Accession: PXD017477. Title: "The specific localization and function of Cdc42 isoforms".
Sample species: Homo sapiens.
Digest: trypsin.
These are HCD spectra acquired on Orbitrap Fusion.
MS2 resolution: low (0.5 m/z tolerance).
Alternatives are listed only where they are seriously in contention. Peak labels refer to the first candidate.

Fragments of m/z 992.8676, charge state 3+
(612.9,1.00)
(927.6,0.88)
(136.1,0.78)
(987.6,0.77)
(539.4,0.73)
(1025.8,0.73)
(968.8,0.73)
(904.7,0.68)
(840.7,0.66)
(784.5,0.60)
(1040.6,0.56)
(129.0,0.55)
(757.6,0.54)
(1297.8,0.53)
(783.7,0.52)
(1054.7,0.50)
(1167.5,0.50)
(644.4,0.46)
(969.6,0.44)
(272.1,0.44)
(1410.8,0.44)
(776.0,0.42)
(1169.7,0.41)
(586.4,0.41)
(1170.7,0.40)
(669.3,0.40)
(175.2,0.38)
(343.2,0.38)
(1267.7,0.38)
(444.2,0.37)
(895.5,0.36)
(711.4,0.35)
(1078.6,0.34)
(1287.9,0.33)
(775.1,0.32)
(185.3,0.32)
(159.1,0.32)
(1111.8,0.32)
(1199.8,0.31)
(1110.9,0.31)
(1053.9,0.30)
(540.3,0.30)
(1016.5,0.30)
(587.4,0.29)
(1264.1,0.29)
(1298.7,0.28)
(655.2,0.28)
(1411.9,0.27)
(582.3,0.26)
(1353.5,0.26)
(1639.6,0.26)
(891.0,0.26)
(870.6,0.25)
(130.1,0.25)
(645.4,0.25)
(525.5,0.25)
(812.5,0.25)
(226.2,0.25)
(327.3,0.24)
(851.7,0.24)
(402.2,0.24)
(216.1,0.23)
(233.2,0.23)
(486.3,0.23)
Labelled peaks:
- 175.2: y1
- 343.2: y3
- 444.2: y4
- 644.4: y6
- 757.6: y7
- 870.6: y8
- 927.6: y9
- 1040.6: y10
- 1169.7: y11
- 1297.8: y12
- 1353.5: y24^2+
- 272.1: b2
- 185.3: b3^2+
- 582.3: b5
- 812.5: b7
- 612.9: b10^2+
- 669.3: b11^2+
- 840.7: b14^2+
- 904.7: b15^2+
- 1025.8: b17^2+
- 1053.9: b18^2+
- 1110.9: b19^2+
- 1167.5: b20^2+
- 233.2: b4-H2O^2+
- 775.1: b13-H2O^2+
- 1016.5: b17-H2O^2+
- 129.0: a1
- 539.4: b9^2+ or y5-H2O
- 1410.8: y25^2+ or y13
- 645.4: y6 isotope
- 1298.7: y12 isotope
Best hit: RDPNVTEQHFLTQLQELGILSLTPAR (high, 99%)
Modified residues: none
Error: -0.6 ppm
Cleavages seen: 16 of 25
Protein match: NEDD4-binding protein 1 (N4BP1, O75113)
Position in protein: 668-693
Neutral mass: 2975.581 Da
Order not fixed by the main ion series: R1-D2, N4-V5, T6-E7, Q8-F10, T12-L14, S21-L22, P24-A25